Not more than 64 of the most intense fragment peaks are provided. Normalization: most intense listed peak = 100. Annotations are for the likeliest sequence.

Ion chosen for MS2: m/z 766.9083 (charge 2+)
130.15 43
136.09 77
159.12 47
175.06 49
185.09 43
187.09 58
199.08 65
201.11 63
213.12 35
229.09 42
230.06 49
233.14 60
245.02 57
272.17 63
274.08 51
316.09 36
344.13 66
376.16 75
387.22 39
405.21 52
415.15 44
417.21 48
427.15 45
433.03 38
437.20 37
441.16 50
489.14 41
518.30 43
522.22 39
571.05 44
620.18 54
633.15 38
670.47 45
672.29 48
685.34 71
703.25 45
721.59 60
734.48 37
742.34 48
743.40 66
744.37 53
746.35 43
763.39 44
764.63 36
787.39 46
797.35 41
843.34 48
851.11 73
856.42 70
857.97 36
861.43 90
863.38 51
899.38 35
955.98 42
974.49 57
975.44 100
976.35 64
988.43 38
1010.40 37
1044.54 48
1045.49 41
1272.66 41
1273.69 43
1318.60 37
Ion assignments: y1 = 175.06; y6 = 672.29; y7 = 743.40; y8 = 856.42; y10 = 1044.54; y12 = 1272.66; b3 = 376.16; b4 = 489.14; b8 = 861.43; a2 = 233.14
Rank 1: M(+15.99)IDLSTIAAQLNAR 99%
Modified residues: oxidation on M1; Error: -0.5 ppm; Intensity explained: 18%; Bond coverage: 7 of 13; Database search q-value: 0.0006; Protein match: NAD(P)H-quinone oxidoreductase subunit 2 (ndhB, Q111U1); Species: Trichodesmium erythraeum; Observed mass: 1531.802 Da; Residues whose order the peaks leave open: M1-I2, S5-T6, A9-A13

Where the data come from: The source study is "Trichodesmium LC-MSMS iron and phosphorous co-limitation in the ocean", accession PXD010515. The sample was sourced from Trichodesmium erythraeum IMS101. Sample conditions: strain: IMS101. Digestion: trypsin. Acquisition instrument: Orbitrap Fusion. Low-resolution MS/MS; allow 0.5 m/z on fragment masses.